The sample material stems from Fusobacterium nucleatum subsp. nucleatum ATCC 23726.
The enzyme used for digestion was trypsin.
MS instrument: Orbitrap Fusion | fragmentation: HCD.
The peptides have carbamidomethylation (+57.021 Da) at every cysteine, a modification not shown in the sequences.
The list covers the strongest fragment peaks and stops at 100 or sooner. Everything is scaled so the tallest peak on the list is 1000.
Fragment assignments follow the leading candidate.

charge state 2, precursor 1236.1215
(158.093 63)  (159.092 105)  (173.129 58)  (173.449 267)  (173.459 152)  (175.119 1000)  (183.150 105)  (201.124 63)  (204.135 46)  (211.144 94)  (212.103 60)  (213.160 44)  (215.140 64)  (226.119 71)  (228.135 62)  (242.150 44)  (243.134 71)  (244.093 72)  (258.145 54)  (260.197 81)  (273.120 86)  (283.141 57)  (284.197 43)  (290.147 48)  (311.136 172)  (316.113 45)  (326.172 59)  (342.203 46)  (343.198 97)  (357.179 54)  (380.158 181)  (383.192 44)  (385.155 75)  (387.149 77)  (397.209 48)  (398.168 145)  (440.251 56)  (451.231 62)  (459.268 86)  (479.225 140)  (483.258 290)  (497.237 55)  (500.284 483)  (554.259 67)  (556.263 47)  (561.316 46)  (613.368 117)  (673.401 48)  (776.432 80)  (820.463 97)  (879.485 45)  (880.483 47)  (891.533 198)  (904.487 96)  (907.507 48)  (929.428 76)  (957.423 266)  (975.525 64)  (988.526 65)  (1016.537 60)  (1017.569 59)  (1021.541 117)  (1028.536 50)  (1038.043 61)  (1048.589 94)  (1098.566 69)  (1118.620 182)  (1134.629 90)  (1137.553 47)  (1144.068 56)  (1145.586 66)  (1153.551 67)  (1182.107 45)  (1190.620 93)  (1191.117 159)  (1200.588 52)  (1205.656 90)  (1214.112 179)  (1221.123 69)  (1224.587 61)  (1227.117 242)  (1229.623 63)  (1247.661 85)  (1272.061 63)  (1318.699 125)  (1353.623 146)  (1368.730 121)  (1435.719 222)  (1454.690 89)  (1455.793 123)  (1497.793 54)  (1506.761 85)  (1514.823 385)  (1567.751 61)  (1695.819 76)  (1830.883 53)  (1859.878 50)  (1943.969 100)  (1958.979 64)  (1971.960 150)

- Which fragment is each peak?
  175.12,y1 +R
290.15,y2 +D
500.28,y4 +PL
613.37,y5 +L
776.43,y6 +Y
904.49,y7 +Q
1017.57,y8 +L
1118.62,y9 +T
1247.66,y10 +E
1318.70,y11 +A
1514.82,y13 +PV
879.49,y15^2 +SR
311.14,b4
398.17,b5 +S
497.24,b6 +V
554.26,b7 +G
957.42,b10 +CSR
1153.55,b12 +PV
1224.59,b13 +A
1353.62,b14 +E
1454.69,b15 +T
1567.75,b16 +L
1695.82,b17 +Q
1971.96,b19 +YL
158.09,y1-NH3
273.12,y2-NH3
483.26,y4-NH3
1497.79,y13-NH3
1028.54,y18-H2O^2
380.16,b5-H2O
479.23,b6-H2O
212.10,a3
283.14,a4
929.43,a10
1943.97,a19
1227.12,precursor-H2O^2
183.15,internal-LP-CO
211.14,internal-LP
215.14,internal-TL
242.15,internal-LQ
258.15,internal-ASV
326.17,internal-PLD
343.20,internal-TLQ
397.21,internal-PVAE

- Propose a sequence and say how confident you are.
  [Gln->pyro-Glu]-QAGASVGCSRPVAETLQYLPLDR
Posterior probability: 99%
Other candidates: none close